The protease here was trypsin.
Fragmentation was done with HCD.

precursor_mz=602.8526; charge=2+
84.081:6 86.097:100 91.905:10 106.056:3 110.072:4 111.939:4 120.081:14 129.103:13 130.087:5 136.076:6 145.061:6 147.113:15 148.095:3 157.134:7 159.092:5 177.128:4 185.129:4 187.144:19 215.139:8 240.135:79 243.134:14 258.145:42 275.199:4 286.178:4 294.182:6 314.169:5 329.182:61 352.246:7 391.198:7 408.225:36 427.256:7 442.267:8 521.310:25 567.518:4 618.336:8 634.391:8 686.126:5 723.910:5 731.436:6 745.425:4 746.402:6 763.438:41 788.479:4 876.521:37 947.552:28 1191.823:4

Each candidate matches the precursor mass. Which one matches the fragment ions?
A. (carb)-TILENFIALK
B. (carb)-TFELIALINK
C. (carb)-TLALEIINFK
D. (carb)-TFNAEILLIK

It's C: (carb)-TLALEIINFK. Match counts for b and y ions: 4 for A, 2 for B, 12 for C and 2 for D.

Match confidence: 99%
Peak identities:
  86.097 immonium L/I
  240.135 b2-H2O
  329.182 b3
  258.145 b2
  763.438 y6
  876.521 y7
  408.225 y3
  947.552 y8
  521.310 y4
  147.113 y1
  243.134 internal LE
  120.081 immonium F
  129.103 y1-H2O
  634.391 y5
  215.139 internal LE-CO
  442.267 b4
  427.256 internal LALE
  391.198 y3-NH3
  157.134 internal LA-CO
  294.182 y2
  145.061 b1
  84.081 immonium K-NH3
  746.402 y6-NH3
  130.087 y1-NH3
  314.169 internal ALE
  185.129 internal LA
  745.425 y6-H2O